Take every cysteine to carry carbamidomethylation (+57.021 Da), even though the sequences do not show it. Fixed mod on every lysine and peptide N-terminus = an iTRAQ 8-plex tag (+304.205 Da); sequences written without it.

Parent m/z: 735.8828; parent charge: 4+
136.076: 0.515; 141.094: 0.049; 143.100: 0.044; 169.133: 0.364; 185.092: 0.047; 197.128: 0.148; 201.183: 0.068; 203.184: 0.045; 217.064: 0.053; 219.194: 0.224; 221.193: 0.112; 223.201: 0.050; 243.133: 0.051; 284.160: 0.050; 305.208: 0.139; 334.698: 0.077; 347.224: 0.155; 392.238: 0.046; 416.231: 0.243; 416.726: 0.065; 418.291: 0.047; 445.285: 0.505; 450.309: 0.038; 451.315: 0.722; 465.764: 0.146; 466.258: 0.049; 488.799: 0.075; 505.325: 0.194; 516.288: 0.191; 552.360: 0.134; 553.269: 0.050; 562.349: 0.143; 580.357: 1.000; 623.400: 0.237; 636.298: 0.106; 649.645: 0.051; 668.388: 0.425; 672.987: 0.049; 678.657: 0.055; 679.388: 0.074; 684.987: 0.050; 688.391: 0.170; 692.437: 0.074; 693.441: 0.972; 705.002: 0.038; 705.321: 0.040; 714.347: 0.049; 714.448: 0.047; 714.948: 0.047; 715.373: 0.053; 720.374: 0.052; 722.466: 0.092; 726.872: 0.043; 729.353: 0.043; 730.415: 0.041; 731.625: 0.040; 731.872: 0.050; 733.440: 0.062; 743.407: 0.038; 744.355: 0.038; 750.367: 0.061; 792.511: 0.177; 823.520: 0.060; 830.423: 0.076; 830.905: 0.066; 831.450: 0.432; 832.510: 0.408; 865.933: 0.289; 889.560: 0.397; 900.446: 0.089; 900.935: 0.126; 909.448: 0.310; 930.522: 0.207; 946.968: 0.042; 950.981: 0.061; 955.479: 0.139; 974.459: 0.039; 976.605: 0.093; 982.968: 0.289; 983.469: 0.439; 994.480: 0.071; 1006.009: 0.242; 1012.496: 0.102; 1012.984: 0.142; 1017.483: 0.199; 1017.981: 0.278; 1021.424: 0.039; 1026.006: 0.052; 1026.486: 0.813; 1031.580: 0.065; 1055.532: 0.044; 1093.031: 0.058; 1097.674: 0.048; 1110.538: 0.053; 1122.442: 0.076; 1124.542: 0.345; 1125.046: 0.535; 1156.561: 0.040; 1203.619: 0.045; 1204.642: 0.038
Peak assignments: 451.315 [y1 +K], 580.357 [y2 +E], 693.441 [y3 +I], 347.224 [y3^2], 792.511 [y4 +V], 889.560 [y5 +P], 445.285 [y5^2], 976.605 [y6 +S], 488.799 [y6^2], 955.479 [y15^2], 1006.009 [y16^2 +T], 1055.532 [y17^2 +V], 392.238 [b1 +S], 505.325 [b2 +I], 668.388 [b3 +Y], 831.450 [b4 +Y], 930.522 [b5 +V], 1031.580 [b6 +T], 1203.619 [b8 +GD], 830.423 [b12^2], 865.933 [b13^2 +A], 909.448 [b14^2 +S], 982.968 [b15^2 +M(ox)], 1026.486 [b16^2 +S], 1124.542 [b18^2 +PV], 562.349 [y2-H2O], 946.968 [y15-NH3^2], 900.446 [b14-H2O^2], 900.935 [b14-NH3^2], 974.459 [b15-NH3^2], 1017.483 [b16-H2O^2], 1017.981 [b16-NH3^2], 731.625 [precursor-NH3^4], 169.133 [internal PV-CO], 185.092 [internal SP], 197.128 [internal PV], 243.133 [internal IE], 284.160 [internal SPV], 136.076 [imm(Y)], 731.872 [precursor-NH3^4+i], 983.469 [b15^2+i], 1125.046 [b18^2+i]
ID: SIYYVTGDGRENASM(ox)SPVIEK
Estimated confidence: 0.99
Molecular formula: C114[13C]14H206N32[15N]2O42S; Theoretical neutral mass: 2939.5160 Da; Mass error: -4.7 ppm; Intensity explained: 70%; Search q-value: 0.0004; Protein match: Heat shock protein Hsp90 (HSP90, B7GEF7); Location: 509-529; Observed mass: 2939.502 Da

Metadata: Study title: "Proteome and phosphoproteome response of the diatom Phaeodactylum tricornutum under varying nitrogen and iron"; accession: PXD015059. The origin of the sample is Phaeodactylum tricornutum. Experimental condition: material: cells. The proteins underwent trypsin digestion. The mass spectrometer used for acquisition was LTQ Orbitrap Velos.